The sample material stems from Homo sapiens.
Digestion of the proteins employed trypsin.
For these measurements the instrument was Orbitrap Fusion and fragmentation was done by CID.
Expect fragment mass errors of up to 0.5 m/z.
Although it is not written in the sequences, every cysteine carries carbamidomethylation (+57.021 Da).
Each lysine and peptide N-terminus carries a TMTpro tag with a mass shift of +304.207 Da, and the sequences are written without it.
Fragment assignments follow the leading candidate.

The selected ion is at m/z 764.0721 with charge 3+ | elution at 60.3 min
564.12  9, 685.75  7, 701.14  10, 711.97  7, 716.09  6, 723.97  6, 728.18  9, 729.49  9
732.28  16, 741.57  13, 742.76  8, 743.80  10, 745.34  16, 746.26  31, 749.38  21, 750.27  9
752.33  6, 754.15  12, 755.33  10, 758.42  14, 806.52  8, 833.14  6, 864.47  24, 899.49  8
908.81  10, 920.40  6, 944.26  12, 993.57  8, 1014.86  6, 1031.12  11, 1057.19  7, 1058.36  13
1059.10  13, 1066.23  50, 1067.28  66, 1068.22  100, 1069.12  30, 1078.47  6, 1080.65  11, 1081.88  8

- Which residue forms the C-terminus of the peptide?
  Arginine (R)

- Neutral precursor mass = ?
  2289.194 Da, found by subtracting 1.00728 from the m/z and multiplying the difference by 3.

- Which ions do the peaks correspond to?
  746.26 y7; 920.40 y9; 1078.47 y11; 944.26 y18(2+); 685.75 b10(2+); 729.49 b11(2+); 908.81 b15(2+); 899.49 b15-H2O(2+)

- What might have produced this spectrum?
    VTPRPQQTSASSPSSVNSR	0.99

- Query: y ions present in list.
  y7, y9, y11 and y18.

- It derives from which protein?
  Microtubule-associated tumor suppressor 1 (MTUS1, Q9ULD2), residues 530 to 548.